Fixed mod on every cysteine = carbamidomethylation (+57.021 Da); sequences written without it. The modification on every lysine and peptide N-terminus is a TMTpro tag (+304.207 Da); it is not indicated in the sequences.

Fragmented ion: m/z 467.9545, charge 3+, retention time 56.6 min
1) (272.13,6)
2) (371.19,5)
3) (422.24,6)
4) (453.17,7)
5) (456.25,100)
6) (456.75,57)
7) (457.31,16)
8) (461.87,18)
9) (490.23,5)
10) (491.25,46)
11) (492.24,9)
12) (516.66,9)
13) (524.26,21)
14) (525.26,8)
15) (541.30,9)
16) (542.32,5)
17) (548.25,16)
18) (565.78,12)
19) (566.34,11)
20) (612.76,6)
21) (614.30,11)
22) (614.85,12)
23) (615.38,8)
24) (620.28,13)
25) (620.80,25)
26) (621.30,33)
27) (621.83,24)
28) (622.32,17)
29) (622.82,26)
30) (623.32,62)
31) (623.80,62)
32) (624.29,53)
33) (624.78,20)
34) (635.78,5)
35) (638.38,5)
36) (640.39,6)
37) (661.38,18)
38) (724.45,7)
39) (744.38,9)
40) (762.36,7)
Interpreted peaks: 272.13 y2, 371.19 y6++, 422.24 b6-H2O++, 456.25 y8++, 491.25 b2, 492.24 b2 isotope, 524.26 y4-NH3, 525.26 y4-NH3 isotope, 541.30 y4, 548.25 b3, 565.78 b8++, 614.85 b9++, 640.39 y5, 661.38 b4, 724.45 y6-NH3, 744.38 b5-H2O, 762.36 b5
Sequences that fit:
#1 ADGLTVLRPR | confident, 99%
PTMs: only the fixed ones | Molecular formula: C55[13C]7H109N17[15N]2O17 | Calculated monoisotopic mass: 1400.8424 Da | Backbone bonds with an ion: 7 of 9 | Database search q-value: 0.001 | Neutral mass: 1400.842 Da | Stretches of unproven order: A1-D2, L7-R8

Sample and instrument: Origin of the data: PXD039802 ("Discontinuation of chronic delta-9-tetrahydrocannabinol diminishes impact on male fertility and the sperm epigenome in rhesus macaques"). In terms of species, the sample is from Macaca mulatta. Seminal fluid proteins digested on S-Trap micro with trypsin, labelled with TMTpro 18-plex in two plexes with pooled references; 2D reversed-phase fractionation (20 fractions), 140-min LC, Orbitrap Fusion SPS-MS3. Experimental condition: run type: fraction series; material: seminal fluid; mixed conditions: pre-THC, moderate THC, heavy THC and post-discontinuation samples plus pooled reference. Cleaved with trypsin. The instrument in this experiment was Orbitrap Fusion. Fragment m/z values are accurate only to about 0.5.